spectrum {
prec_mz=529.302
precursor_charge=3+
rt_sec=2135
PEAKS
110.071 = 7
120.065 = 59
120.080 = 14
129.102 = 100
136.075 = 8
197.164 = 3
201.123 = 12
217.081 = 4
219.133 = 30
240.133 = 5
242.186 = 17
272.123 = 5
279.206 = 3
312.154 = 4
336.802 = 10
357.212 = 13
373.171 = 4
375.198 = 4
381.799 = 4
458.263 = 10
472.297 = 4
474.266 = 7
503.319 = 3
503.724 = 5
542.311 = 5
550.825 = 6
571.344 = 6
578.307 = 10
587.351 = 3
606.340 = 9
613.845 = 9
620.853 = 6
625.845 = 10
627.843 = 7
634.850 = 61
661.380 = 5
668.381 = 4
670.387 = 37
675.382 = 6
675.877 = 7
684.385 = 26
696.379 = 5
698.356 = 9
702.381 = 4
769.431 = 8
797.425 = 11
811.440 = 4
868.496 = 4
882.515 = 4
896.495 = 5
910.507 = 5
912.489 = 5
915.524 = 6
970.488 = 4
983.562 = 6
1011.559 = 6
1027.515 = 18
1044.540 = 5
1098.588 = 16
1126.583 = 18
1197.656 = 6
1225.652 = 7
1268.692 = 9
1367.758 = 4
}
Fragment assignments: 120.065 y1, 219.133 y2, 242.186 b2, 357.212 b3, 458.263 b4, 571.344 b5, 915.524 b8, 542.311 b10^2, 606.340 b11^2, 1268.692 b12, 634.850 b12^2, 1367.758 b13, 684.385 b13^2, 201.123 y2-H2O, 896.495 y9-H2O, 625.845 b12-H2O^2, 675.382 b13-H2O^2, 675.877 b13-NH3^2, 217.081 internal DT
Sequence: LKDTLTSRPAQGVVT 99%
Modified residues: none | Formula: C68H120N20O23 | Calculated mass: 1584.8835 Da | Matched intensity: 41% | Protein: Fibronectin (FN1, P02751) | Position in protein: 1886-1900 | Neutral mass: 1584.884 Da | Residues whose order the peaks leave open: L1-K2, T6-R8, P9-A10

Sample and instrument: The sample originates from Homo sapiens. Conditions of this sample: material: tumor tissue; clinical group: clear cell renal cell carcinoma; extract: HLA class II peptides (Tü39 and L243 immunoprecipitation). The samples were not digested with a protease. MS/MS on LTQ Orbitrap, fragmentation by HCD.